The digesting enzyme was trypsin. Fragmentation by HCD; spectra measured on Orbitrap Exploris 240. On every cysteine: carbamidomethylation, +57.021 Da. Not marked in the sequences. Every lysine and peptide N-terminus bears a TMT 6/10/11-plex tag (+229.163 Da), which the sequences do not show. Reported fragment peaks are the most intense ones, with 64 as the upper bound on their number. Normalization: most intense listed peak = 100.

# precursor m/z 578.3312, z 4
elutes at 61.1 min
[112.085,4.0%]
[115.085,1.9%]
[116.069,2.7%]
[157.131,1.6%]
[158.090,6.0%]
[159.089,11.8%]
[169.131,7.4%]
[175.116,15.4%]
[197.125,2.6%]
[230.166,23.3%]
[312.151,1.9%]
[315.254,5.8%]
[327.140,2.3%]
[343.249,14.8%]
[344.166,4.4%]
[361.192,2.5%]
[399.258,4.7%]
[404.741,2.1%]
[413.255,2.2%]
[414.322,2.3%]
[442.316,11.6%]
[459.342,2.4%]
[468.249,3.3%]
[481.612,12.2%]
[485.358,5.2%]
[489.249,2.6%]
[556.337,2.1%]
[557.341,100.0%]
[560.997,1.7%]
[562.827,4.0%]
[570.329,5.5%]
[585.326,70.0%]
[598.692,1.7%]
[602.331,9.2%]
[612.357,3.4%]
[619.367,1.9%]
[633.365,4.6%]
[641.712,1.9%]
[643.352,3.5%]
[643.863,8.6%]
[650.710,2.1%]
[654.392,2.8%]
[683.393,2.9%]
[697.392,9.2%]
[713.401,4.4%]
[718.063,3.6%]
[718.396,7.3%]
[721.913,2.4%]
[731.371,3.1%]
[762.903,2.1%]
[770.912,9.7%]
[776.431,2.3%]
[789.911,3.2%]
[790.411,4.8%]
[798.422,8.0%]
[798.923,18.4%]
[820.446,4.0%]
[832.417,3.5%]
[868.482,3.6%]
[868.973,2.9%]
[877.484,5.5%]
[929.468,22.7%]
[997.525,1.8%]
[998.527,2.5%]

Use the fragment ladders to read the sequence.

The uncharged mass of the precursor at m/z 578.3312 (4+) is 2309.296 Da.

y ions read from the C-terminal end; the starting point is water plus a proton (19.018):
y1 175.116: +156.098 = R
y2 361.192: +186.076 = W
y3 489.249: +128.057 = Q
y4 602.331: +113.082 = L/I
y5 731.371: +129.040 = E
y6 832.417: +101.046 = T
y7 929.468: +97.051 = P
How far from the last y ion to MH+? 1380.83 = residues not identified by this step

Reading the b ions from the N-terminus, with a proton (1.007) as the start:
b1 343.249: +342.242 = L/I with the terminal +229.16
b2 442.316: +99.067 = V
b3 557.341: +115.025 = D
b4 654.392: +97.051 = P
b6 868.482: +214.090 = a gap that fits D + V (order open)

b 868.482 plus y 929.468 differs from the neutral mass plus two protons by 513.36 = a gap that fits K(+229.16) + R (order open)

Result: LVDP[214.090 Da][513.36 Da]PTELQWR, incomplete where a mass is shown. L is written for L/I.

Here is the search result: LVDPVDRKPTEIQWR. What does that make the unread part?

Gap 214.090 -> VD (214.095)
Gap 513.36 -> RK(tmt) (513.359)
Peptide mass: 2309.326 Da (calculated).

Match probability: 99%
Ion assignments: imm R-NH3 112.085; y(1)-NH3 158.090; imm W 159.089; internal PV-CO 169.131; y(1) 175.116; internal PV 197.125; cleaved tag 230.166; internal VDP 312.151; a(1) 315.254; b(1) 343.249; y(2)-NH3 344.166; y(2) 361.192; a(2) 414.322; b(2) 442.316; internal PVDR 468.249; y(9)³⁺ 481.612; y(3) 489.249; b(3) 557.341; b(11)³⁺ 570.329; y(12)³⁺ 585.326; y(4) 602.331; y(8)²⁺ 643.863; b(13)³⁺ 650.710; b(4) 654.392; y(9)-NH3²⁺ 713.401; y(9)²⁺ 721.913; y(5) 731.371; y(10)-NH3²⁺ 770.912; y(11)-NH3²⁺ 820.446; y(6) 832.417; b(6) 868.482; y(12)-NH3²⁺ 868.973; y(12)²⁺ 877.484; y(7) 929.468